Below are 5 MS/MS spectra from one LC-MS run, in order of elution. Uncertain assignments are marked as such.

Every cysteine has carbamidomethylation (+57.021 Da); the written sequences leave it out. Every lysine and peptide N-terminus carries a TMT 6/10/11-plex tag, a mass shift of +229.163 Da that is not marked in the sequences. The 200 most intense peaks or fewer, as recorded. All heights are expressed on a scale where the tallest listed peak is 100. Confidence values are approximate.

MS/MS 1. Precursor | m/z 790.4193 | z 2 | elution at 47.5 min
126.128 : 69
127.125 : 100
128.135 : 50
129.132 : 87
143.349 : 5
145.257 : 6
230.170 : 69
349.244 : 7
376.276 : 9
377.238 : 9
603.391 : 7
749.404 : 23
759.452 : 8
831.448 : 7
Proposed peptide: FGSIDYYEK
Certainty: highly likely
Theoretical neutral mass: 1578.8336 Da; Protein: RNA binding motif protein 4.2 (rbm4.2, Q803F7)
Peak identities: 376.28: y1 | 831.45: y4 | 377.24: b1 | 749.40: b5 | 349.24: a1 | 230.17: whole tag | 126.13: reporter ion | 127.13: reporter ion | 128.14: reporter ion | 129.13: reporter ion

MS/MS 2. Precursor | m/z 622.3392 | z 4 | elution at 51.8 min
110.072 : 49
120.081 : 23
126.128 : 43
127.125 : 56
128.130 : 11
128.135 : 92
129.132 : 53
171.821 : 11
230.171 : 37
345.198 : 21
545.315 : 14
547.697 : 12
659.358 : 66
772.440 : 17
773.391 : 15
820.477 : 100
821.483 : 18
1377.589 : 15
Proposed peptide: DLSNLTINFGPQHPAAHGVLR
Certainty: highly likely
Theoretical neutral mass: 2485.3393 Da; Protein: NADH dehydrogenase [ubiquinone] iron-sulfur protein 2, mitochondrial (ndufs2, F1Q4N4)
Peak identities: 820.48: y8 | 345.20: b1 | 545.32: b3 | 659.36: b4 | 772.44: b5 | 110.07: immonium H | 120.08: immonium F | 230.17: whole tag | 126.13: reporter ion | 127.13: reporter ion | 128.13: reporter ion | 128.14: reporter ion | 129.13: reporter ion | 821.48: y8 isotope

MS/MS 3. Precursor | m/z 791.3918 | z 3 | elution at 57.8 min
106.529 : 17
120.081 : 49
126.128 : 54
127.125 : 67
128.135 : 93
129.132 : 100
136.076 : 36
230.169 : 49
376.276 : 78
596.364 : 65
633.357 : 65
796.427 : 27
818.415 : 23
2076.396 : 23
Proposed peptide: GFAQYSSFSVGSEAEGYK
Certainty: about even
Peak identities: 376.28: y1 | 596.36: y3 | 633.36: b4 | 796.43: b5 | 120.08: immonium F | 136.08: immonium Y | 230.17: whole tag | 126.13: reporter ion | 127.13: reporter ion | 128.14: reporter ion | 129.13: reporter ion

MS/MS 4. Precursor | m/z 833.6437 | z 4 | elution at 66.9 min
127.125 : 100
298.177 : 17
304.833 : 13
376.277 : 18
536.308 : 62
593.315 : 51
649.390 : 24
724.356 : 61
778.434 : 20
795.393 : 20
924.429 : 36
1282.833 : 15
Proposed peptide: EAYMAENCAPLSMPSSTQDLQELCK
Certainty: highly likely
Theoretical neutral mass: 3330.5646 Da; Protein: Troponin I type 2a (Skeletal, fast), tandem duplicate 3 isoform X1 (tnni2a.3, A0AC58IUX8)
Peak identities: 376.28: y1 | 536.31: y2 | 649.39: y3 | 778.43: y4 | 593.32: b3 | 724.36: b4 | 795.39: b5 | 924.43: b6 | 298.18: PLS internal | 127.13: reporter ion

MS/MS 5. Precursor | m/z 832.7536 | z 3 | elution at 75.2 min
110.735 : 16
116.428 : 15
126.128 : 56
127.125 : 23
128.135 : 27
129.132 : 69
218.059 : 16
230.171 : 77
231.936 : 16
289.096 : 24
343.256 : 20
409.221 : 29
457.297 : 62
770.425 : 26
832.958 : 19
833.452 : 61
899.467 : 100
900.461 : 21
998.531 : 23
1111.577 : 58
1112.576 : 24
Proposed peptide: LNPDTEVVCGAPTIYLDYAR
Certainty: highly likely
Theoretical neutral mass: 2495.2569 Da; Protein: Triosephosphate isomerase B (tpi1b, Q90XG0)
Peak identities: 409.22: y3 | 1111.58: y9 | 343.26: b1 | 457.30: b2 | 770.43: b5 | 899.47: b6 | 998.53: b7 | 218.06: CG internal | 289.10: CGA internal | 230.17: whole tag | 126.13: reporter ion | 127.13: reporter ion | 128.14: reporter ion | 129.13: reporter ion | 1112.58: y9 isotope

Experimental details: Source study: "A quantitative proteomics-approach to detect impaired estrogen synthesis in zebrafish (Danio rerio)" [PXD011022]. The analysed material came from Danio rerio. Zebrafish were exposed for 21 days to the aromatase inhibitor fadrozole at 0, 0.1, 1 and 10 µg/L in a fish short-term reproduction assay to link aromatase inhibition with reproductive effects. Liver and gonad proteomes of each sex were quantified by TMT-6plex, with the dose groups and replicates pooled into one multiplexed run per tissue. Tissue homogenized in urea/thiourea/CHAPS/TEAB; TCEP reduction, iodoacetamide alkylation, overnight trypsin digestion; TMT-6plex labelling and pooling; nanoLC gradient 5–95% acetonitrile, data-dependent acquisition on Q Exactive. The sample: material: testis; time: 21 days exposure. Proteolysis: trypsin. Analysis was carried out on Q Exactive.